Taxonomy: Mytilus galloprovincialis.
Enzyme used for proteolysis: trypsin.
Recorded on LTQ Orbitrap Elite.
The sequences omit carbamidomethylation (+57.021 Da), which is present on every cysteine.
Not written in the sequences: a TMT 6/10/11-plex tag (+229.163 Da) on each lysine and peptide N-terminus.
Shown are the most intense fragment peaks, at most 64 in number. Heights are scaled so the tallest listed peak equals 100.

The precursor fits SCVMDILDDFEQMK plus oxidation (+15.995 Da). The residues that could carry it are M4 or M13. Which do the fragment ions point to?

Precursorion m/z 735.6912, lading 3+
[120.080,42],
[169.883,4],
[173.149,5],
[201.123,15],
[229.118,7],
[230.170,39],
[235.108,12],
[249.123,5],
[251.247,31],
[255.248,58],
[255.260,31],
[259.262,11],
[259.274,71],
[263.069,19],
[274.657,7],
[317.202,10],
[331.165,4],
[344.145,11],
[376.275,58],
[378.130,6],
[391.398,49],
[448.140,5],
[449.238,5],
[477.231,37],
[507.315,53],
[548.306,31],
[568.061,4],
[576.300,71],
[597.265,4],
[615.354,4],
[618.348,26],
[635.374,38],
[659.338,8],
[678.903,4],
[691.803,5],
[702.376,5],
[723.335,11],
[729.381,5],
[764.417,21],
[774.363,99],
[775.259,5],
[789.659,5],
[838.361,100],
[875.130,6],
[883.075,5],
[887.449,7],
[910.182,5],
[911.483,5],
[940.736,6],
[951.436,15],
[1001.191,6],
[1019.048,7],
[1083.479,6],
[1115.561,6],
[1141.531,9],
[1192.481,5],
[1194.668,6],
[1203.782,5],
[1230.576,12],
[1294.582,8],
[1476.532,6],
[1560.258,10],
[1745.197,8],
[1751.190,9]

Site: M4. Peptide: SCVM(+15.99)DILDDFEQMK. The ions y2 at 507.315, y3 at 635.374 and b5 at 838.361 fit M4 and not M13.

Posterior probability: 0.99
Peak labels:
376.275: y1 +K
507.315: y2 +M
635.374: y3 +Q
764.417: y4 +E
911.483: y5 +F
1141.531: y7 +DD
317.202: b1 +S
477.231: b2 +C
576.300: b3 +V
723.335: b4 +M(+15.99)
838.361: b5 +D
951.436: b6 +I
1294.582: b9 +LDD
618.348: y3-NH3
659.338: b4-CH4SO
774.363: b5-CH4SO
887.449: b6-CH4SO
1115.561: b8-CH4SO
1230.576: b9-CH4SO
449.238: a2
548.306: a3
201.123: DI-CO internal
229.118: DI internal
263.069: M(+15.99)D internal
344.145: LDD internal
378.130: DDF internal
120.080: immonium F
230.170: cleaved tag